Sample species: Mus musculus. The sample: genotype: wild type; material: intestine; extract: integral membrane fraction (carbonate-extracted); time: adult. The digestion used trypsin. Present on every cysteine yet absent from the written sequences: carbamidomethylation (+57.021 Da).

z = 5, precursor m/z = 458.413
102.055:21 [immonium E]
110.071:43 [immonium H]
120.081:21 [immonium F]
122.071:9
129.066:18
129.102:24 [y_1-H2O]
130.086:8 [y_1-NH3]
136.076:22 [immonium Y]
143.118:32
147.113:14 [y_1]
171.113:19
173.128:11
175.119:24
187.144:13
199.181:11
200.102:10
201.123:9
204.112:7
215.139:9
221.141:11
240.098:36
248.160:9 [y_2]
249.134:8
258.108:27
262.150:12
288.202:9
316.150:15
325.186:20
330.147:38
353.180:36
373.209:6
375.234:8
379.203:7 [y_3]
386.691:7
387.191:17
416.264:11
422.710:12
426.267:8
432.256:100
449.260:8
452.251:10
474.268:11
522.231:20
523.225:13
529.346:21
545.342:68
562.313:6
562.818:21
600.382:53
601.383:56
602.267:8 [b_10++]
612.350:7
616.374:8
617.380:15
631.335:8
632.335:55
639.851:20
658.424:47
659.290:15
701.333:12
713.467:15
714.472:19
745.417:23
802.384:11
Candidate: KSEEDGKEYHFISTEEMTK
Assignment confidence: 0.60